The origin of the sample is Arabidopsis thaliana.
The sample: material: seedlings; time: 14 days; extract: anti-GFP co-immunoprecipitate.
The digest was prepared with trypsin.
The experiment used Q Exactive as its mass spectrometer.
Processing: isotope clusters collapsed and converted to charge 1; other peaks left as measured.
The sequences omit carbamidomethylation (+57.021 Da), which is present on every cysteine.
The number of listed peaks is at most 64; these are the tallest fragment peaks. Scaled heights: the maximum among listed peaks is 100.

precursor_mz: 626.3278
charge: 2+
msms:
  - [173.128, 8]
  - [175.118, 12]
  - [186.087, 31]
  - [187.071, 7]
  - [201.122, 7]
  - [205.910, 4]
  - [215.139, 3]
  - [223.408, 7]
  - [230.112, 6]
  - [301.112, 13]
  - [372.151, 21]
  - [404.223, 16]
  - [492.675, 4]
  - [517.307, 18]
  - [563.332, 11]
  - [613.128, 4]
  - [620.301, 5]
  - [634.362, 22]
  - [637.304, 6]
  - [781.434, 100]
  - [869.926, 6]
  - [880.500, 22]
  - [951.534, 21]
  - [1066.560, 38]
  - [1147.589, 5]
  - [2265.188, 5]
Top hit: NADAVFAFQLR - very strong, 99%
Precursor mass error: +0.2 ppm
Bonds covered: 7 of 10
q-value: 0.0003
Source protein: ATP sulfurylase 1, chloroplastic (APS1, Q9LIK9)
Position in protein: 239-249
Observed mass: 1250.641 Da
Order not shown by the fragments: N1-A2, F8-L10
Peak identities:
781.434: y6
1066.560: y9
186.087: b2
880.500: y7
634.362: y5
372.151: b4
951.534: y8
301.112: b3
175.118: y1
563.332: y4
187.071: internal AD